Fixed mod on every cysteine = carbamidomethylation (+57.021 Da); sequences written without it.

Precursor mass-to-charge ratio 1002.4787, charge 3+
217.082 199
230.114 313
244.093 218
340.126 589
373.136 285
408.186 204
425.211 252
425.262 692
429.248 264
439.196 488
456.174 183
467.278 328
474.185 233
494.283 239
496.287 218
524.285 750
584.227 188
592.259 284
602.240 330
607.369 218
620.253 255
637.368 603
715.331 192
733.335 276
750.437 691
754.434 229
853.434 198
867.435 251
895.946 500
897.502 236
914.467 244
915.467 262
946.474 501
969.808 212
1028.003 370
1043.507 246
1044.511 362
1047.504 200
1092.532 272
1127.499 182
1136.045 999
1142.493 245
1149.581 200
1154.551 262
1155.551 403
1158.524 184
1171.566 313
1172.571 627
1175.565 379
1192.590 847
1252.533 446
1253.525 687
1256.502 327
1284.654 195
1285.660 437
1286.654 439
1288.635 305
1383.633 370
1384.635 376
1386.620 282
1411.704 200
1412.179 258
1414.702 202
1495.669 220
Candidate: LS[Phospho]GGQVLSEYTGPTSADLDHFPSVSQTK[Label:2H(4)]
Confidence in the match: fairly high, 90%
Modifications: phosphorylation on S2 and a SILAC label on K28
Formula: C127H194[2H]4N33O49P
Cleavages seen: 11 of 27
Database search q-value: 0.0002
Taxon: Homo sapiens
Observed mass: 3004.414 Da
Order not shown by the fragments: L1-V6, P13-L18, D19-H20, P22-V24, S25-K28
Assignments: y21(2+) = 1136.045 | y22(2+) = 1192.590 | b6-98 = 524.285 | y7 = 750.437 | b7-98 = 637.368 | y18(2+) = 946.474 | y17(2+) = 895.946 | y19(2+) = 1028.003 | y4 = 467.278 | b23-98(2+) = 1171.566 | y20(2+) = 1092.532 | b5-98 = 425.211 | y16(2+) = 867.435 | y8 = 897.502 | p-98(3+) = 969.808 | y10 = 1149.581 | b9-98 = 853.434

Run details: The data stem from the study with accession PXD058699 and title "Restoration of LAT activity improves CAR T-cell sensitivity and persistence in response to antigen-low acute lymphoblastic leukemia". The origin of the sample is Homo sapiens. Recorded for this sample: strain: Jurkat (CD22BBz CAR clone) co-incubated with NALM6; material: cells; time: 15 min co-incubation; extract: phosphopeptides (TiO2 and Fe-NTA enrichment); fraction: high pH fraction 11. Cleaved with trypsin. How were the spectra acquired? On Q Exactive HF-X, using HCD.